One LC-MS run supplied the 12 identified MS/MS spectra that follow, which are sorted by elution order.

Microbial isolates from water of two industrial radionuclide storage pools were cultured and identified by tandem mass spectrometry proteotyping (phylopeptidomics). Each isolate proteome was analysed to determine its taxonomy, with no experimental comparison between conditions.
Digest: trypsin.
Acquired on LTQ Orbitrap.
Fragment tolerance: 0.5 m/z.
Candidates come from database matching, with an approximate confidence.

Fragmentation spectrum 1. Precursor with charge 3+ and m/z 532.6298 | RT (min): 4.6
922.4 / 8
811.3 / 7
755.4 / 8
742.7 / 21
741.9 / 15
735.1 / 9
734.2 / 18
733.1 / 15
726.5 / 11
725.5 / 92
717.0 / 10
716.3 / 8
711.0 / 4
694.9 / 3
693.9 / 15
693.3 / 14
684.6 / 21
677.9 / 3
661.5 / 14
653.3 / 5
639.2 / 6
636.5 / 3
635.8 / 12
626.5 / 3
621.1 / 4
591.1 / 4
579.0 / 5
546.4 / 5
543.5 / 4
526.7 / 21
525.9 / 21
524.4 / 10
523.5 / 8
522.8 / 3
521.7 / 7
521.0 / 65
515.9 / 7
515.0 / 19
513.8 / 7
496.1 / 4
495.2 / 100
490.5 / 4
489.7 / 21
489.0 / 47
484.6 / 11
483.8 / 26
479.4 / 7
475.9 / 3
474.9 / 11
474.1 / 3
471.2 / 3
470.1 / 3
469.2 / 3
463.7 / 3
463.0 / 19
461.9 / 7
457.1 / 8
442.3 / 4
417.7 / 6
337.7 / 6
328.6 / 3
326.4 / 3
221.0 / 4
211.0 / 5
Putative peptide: LPDNAKPADKEAAKK 99%
Monoisotopic mass: 1594.8679 Da
Fragment matches: 546.4 y5 | 479.4 y9++ | 543.5 y10++ | 579.0 y11++ | 635.8 y12++ | 693.3 y13++ | 463.0 y13+++ | 741.9 y14++ | 495.2 y14+++ | 211.0 b2 | 639.2 b6 | 922.4 b9 | 461.9 b9++ | 525.9 b10++ | 661.5 b13++ | 725.5 b14++ | 684.6 y13-H2O++ | 733.1 y14-H2O++ | 526.7 precursor-H2O+++

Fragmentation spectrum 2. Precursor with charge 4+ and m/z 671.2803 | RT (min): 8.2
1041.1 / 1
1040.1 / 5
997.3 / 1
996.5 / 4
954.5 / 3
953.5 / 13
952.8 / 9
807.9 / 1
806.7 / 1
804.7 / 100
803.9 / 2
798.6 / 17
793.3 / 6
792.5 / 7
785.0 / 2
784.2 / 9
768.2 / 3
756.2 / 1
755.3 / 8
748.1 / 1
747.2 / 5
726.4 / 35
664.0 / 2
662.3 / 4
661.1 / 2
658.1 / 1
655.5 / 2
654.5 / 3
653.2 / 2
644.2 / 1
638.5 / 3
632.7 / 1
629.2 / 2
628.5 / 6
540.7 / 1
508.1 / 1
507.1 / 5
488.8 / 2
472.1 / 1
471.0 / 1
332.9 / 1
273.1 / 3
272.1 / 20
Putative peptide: GDC[Carbamidomethyl]SSPDGNSAGGHFNPTSQQHGDPR 90%
Monoisotopic mass: 2681.0909 Da
Fragment matches: 272.1 y2 | 1040.1 y20++ | 726.4 y21+++ | 755.3 y22+++ | 784.2 y23+++ | 507.1 b5 | 804.7 b24+++ | 798.6 b24-H2O+++ or b24-NH3+++ | 508.1 b5 isotope

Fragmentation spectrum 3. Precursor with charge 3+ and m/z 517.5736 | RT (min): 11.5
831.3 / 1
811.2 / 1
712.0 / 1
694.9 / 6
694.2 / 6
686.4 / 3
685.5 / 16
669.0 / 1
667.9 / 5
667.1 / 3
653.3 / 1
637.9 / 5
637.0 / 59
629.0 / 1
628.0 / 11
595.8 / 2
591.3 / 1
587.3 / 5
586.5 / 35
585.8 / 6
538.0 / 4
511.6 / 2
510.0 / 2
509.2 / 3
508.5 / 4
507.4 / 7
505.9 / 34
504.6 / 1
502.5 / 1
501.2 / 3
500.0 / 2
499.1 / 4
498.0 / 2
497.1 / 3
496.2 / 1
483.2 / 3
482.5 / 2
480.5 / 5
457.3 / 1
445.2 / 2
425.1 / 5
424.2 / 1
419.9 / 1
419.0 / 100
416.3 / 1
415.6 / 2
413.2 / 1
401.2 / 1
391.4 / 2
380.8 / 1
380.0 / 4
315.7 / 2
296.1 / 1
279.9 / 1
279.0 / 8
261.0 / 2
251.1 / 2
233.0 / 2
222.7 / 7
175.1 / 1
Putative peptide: YDTPDEAEADIRR 99%
Monoisotopic mass: 1549.7009 Da
Fragment matches: 222.7 y3++ | 480.5 y8++ | 538.0 y9++ | 586.5 y10++ | 637.0 y11++ | 279.0 b2 | 628.0 y11-H2O++ | 419.0 y11-H2O+++ | 685.5 y12-H2O++ | 251.1 a2

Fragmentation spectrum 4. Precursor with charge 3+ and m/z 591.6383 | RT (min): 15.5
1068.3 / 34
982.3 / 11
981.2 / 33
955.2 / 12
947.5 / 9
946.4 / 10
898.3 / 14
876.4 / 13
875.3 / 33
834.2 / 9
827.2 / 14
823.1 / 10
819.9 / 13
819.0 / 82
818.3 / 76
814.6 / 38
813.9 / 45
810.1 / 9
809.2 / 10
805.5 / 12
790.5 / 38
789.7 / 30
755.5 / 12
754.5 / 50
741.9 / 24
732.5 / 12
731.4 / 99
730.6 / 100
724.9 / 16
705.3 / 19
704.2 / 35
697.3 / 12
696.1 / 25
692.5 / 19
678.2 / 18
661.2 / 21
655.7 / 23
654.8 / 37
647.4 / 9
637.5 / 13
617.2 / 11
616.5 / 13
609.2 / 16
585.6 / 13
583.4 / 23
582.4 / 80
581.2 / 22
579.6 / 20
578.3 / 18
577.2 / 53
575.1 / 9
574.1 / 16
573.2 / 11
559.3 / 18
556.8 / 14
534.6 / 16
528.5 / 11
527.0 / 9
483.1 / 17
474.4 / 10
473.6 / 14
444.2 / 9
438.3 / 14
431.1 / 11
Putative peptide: HGATLESMAGLKPAFDK 99%
Monoisotopic mass: 1771.8927 Da
Fragment matches: 577.2 y5 | 818.3 y7 | 875.3 y8 | 438.3 y8++ | 946.4 y9 | 473.6 y9++ | 704.2 y13++ | 754.5 y14++ | 789.7 y15++ | 609.2 b6 | 696.1 b7 | 827.2 b8 | 898.3 b9 | 1068.3 b11 | 534.6 b11++ | 813.9 b16++ | 581.2 a6 | 647.4 y12++ or b13++ | 809.2 b8-H2O or y16-H2O++ | 578.3 y5 isotope | 697.3 b7 isotope | 876.4 y8 isotope

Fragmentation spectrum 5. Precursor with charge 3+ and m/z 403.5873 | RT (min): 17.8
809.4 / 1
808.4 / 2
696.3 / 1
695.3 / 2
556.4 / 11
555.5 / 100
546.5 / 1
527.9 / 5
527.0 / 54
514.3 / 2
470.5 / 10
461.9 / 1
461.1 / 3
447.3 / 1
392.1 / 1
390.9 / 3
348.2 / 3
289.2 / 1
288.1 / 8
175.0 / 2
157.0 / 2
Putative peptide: VGIRPGDLILR 99%
Monoisotopic mass: 1207.7401 Da
Fragment matches: 175.0 y1 | 288.1 y2 | 514.3 y4 | 470.5 y8++ | 527.0 y9++ | 555.5 y10++ | 157.0 b2 | 695.3 b7 | 348.2 b7++ | 808.4 b8 | 696.3 b7 isotope | 809.4 b8 isotope

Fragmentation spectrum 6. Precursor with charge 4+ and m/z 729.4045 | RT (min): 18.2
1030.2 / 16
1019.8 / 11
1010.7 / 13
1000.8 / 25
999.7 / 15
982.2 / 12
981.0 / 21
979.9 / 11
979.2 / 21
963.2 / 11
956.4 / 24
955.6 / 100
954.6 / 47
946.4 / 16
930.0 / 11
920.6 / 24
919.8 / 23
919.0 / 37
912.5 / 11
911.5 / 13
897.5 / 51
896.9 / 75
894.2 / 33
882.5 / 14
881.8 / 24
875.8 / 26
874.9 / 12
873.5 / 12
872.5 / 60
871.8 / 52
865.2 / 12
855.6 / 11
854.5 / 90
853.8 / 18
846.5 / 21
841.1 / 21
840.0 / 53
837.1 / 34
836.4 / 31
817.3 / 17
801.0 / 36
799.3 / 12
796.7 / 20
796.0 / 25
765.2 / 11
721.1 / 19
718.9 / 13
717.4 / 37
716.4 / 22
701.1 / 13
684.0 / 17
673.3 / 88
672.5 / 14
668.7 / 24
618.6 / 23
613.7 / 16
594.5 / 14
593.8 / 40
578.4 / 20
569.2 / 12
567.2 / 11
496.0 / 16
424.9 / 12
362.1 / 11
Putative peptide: ILKGEKPGAIASAGSTDLELFVNEGAAKK 90%
Monoisotopic mass: 2913.5811 Da
Fragment matches: 717.4 y7 | 840.0 y16++ | 875.8 y17++ | 919.0 y18++ | 954.6 y19++ | 854.5 y26+++ | 896.9 y27+++

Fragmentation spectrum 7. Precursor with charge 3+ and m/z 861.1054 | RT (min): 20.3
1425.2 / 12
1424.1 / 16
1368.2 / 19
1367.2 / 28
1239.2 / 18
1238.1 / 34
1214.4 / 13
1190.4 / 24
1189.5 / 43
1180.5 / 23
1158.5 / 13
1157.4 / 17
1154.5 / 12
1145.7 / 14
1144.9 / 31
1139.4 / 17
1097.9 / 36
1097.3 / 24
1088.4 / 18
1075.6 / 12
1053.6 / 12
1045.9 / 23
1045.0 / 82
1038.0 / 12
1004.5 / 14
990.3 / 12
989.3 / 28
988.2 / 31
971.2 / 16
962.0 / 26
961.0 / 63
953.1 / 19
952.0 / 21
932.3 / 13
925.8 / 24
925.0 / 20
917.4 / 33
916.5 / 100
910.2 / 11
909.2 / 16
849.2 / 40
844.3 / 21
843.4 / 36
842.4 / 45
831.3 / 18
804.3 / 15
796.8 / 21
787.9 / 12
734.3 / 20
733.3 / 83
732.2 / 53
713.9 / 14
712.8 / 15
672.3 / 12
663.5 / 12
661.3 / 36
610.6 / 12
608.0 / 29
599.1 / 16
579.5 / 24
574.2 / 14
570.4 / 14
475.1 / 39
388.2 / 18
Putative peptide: TLAQSSASYETVEGPAGTVASVSIAGK 99%
Monoisotopic mass: 2580.2919 Da
Fragment matches: 388.2 y4 | 475.1 y5 | 574.2 y6 | 661.3 y7 | 732.2 y8 | 831.3 y9 | 932.3 y10 | 1157.4 y13 | 579.5 y13++ | 1214.4 y14 | 608.0 y14++ | 672.3 y15++ | 909.2 b9 | 796.8 b16++ | 961.0 b20++ | 1004.5 b21++ | 1097.9 b23++ | 1189.5 b25++ | 787.9 b16-H2O++ | 916.5 b19-H2O++ | 952.0 b20-H2O++ | 1045.0 b22-H2O++ | 1088.4 b23-H2O++ | 1144.9 b24-H2O++ | 1180.5 b25-H2O++ | 712.8 b14++ or y16-H2O++ | 910.2 b9 isotope | 1158.5 y13 isotope

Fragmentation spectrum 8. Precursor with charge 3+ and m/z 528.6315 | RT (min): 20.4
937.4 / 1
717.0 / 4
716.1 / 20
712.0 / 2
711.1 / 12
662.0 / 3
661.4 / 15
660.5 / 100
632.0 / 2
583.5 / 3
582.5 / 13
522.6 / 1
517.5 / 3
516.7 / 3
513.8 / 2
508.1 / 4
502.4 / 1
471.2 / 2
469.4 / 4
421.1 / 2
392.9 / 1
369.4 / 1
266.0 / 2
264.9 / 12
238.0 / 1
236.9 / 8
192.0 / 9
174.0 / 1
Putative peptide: YTGVLLAEYALSKR 90%
Monoisotopic mass: 1582.8719 Da
Fragment matches: 937.4 y8 | 469.4 y8++ | 582.5 y10++ | 632.0 y11++ | 660.5 y12++ | 711.1 y13++ | 264.9 b2 | 421.1 b4 | 516.7 y9-H2O++ | 236.9 a2

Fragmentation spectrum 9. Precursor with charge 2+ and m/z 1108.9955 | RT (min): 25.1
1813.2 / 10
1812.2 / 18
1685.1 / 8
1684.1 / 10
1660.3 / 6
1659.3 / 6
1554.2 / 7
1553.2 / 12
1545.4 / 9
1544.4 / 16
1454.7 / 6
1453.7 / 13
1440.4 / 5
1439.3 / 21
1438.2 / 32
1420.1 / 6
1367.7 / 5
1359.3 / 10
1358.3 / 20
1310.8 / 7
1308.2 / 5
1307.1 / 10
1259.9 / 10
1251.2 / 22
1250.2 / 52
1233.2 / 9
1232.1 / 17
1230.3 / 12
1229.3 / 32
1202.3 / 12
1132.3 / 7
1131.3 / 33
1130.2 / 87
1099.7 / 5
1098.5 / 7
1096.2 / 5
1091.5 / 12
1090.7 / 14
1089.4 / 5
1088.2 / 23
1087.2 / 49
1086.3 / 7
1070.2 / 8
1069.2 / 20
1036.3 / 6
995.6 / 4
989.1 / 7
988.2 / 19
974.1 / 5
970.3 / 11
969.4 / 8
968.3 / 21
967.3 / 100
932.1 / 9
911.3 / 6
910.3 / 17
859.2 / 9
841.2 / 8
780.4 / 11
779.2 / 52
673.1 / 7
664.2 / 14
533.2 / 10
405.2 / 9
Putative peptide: ILETTDWEVYGMDMQTER 99%
Monoisotopic mass: 2215.9766 Da
Fragment matches: 405.2 y3 | 533.2 y4 | 664.2 y5 | 779.2 y6 | 910.3 y7 | 967.3 y8 | 1130.2 y9 | 1229.3 y10 | 1358.3 y11 | 1544.4 y12 | 1659.3 y13 | 995.6 y16++ | 673.1 b6 | 859.2 b7 | 988.2 b8 | 1087.2 b9 | 1250.2 b10 | 1438.2 b12 | 841.2 b7-H2O | 970.3 b8-H2O | 1069.2 b9-H2O | 780.4 y6 isotope | 911.3 y7 isotope | 968.3 y8 isotope | 989.1 b8 isotope | 1070.2 b9-H2O isotope | 1088.2 b9 isotope | 1131.3 y9 isotope | 1230.3 y10 isotope | 1251.2 b10 isotope | 1359.3 y11 isotope | 1439.3 b12 isotope | 1545.4 y12 isotope | 1660.3 y13 isotope

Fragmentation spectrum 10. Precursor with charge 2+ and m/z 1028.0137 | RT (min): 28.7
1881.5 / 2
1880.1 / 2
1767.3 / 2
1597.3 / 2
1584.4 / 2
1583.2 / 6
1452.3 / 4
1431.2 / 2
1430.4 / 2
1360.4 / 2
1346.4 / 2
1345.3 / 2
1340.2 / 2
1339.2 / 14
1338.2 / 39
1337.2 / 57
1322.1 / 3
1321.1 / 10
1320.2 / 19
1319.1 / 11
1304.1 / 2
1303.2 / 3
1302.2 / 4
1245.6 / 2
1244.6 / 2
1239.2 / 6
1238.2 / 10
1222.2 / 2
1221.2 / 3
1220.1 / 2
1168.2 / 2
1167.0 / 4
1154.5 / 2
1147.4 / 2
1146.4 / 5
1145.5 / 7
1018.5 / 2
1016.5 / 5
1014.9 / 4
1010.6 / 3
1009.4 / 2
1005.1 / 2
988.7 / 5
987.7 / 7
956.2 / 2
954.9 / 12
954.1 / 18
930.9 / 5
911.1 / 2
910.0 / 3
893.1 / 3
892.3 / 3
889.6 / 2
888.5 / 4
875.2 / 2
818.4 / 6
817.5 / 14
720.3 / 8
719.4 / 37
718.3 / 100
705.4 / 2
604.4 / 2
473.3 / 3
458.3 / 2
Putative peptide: ANDFDFTVEQAVPYGLLR 90%
Monoisotopic mass: 2054.0109 Da
Fragment matches: 458.3 y4 | 718.3 y6 | 817.5 y7 | 888.5 y8 | 1016.5 y9 | 1145.5 y10 | 1244.6 y11 | 604.4 y5-NH3 | 892.3 b8-H2O | 719.4 y6 isotope | 818.4 y7 isotope | 889.6 y8 isotope | 1146.4 y10 isotope | 1245.6 y11 isotope

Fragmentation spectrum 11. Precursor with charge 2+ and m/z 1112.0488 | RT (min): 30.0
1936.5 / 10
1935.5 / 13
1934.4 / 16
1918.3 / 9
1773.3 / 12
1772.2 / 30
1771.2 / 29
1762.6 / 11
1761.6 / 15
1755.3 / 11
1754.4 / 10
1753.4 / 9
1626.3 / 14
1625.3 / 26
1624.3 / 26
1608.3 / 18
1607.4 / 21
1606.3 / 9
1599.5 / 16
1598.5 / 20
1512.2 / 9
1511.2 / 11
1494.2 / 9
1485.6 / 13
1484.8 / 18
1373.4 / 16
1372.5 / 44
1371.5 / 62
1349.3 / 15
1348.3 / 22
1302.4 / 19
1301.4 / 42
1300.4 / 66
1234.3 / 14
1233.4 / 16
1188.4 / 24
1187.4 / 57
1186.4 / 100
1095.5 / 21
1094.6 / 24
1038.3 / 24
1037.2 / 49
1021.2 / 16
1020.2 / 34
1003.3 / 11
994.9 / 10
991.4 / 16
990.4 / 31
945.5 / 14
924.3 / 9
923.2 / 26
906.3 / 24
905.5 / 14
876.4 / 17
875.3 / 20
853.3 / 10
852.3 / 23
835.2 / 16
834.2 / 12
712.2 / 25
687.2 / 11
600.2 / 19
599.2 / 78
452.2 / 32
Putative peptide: FSVQYNIANPVDYLFYNR 99%
Monoisotopic mass: 2222.0797 Da
Fragment matches: 452.2 y3 | 599.2 y4 | 712.2 y5 | 875.3 y6 | 990.4 y7 | 1186.4 y9 | 1300.4 y10 | 1371.5 y11 | 1484.8 y12 | 1598.5 y13 | 1761.6 y14 | 945.5 y15++ | 994.9 y16++ | 852.3 b7 | 923.2 b8 | 1037.2 b9 | 1233.4 b11 | 834.2 b7-H2O | 835.2 b7-NH3 | 905.5 b8-H2O | 906.3 b8-NH3 | 600.2 y4 isotope | 853.3 b7 isotope | 924.3 b8 isotope | 991.4 y7 isotope | 1038.3 b9 isotope | 1187.4 y9 isotope | 1234.3 b11 isotope | 1301.4 y10 isotope | 1372.5 y11 isotope | 1485.6 y12 isotope | 1599.5 y13 isotope | 1762.6 y14 isotope

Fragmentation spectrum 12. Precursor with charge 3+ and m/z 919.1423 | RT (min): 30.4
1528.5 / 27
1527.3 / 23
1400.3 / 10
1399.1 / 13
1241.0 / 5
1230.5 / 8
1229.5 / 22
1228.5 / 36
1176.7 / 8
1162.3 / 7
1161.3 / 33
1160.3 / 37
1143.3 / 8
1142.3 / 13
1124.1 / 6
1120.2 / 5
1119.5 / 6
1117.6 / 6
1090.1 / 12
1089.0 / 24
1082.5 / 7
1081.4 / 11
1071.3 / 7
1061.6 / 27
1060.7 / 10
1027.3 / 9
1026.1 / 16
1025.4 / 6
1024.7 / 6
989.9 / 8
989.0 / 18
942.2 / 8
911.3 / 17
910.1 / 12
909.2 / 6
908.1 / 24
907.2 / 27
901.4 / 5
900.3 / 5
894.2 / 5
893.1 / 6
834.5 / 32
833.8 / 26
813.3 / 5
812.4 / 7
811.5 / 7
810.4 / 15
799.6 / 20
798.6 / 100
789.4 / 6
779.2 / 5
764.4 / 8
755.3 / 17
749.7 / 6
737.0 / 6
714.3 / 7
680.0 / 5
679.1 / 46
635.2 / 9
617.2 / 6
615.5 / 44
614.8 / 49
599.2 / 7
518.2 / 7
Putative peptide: GLTYSIGSYFAPAAQPGPFELALQTR 90%
Monoisotopic mass: 2754.4017 Da
Fragment matches: 1228.5 y11 | 614.8 y11++ | 679.1 y12++ | 714.3 y13++ | 749.7 y14++ | 798.6 y15++ | 833.8 y16++ | 907.2 y17++ | 989.0 y18++ | 1060.7 y20++ | 1117.6 y21++ | 635.2 b6 | 779.2 b8 | 942.2 b9 | 1160.3 b11 | 1527.3 b15 | 764.4 b15++ | 617.2 b6-H2O | 1071.3 b10-H2O | 1142.3 b11-H2O | 755.3 b15-H2O++ | 1143.3 b11-H2O isotope | 1161.3 b11 isotope | 1229.5 y11 isotope